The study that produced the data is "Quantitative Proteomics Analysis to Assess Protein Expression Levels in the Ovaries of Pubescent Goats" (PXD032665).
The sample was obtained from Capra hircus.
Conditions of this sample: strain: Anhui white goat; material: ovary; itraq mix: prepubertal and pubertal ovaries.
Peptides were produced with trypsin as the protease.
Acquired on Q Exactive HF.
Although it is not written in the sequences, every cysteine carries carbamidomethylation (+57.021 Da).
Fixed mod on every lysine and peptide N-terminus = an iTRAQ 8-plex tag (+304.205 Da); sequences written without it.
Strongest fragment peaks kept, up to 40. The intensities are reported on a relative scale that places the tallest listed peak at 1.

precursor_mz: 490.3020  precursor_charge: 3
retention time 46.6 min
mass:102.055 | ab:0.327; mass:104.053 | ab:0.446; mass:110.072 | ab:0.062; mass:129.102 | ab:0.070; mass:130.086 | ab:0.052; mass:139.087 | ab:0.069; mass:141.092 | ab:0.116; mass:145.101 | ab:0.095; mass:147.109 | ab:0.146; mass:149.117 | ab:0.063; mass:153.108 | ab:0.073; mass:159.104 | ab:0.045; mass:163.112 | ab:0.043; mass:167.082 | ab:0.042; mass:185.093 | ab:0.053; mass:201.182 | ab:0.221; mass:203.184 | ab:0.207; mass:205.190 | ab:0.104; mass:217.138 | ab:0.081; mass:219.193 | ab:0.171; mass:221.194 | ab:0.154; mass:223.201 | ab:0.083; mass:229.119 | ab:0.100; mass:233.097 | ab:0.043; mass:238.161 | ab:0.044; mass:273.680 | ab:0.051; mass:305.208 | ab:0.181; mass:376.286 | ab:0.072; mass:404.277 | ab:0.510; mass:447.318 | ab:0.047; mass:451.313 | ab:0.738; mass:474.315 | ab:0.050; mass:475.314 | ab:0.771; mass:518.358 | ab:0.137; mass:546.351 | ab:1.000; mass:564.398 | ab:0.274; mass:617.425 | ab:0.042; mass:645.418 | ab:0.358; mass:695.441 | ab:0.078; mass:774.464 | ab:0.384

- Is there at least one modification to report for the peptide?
  The answer is no.

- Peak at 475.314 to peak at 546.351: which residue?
  That is a gap of 71.037, so it matches alanine (A) (residue mass 71.037).

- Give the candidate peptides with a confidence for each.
  1. VAAVEMLK [very high]

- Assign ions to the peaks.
  102.055,Imm-E
104.053,Imm-M
229.119,int VE
305.208,tag ion
376.286,a1
404.277,b1
447.318,a2
451.313,y1
475.314,b2
518.358,a3
546.351,b3
564.398,y2
617.425,a4
645.418,b4
695.441,y3
774.464,b5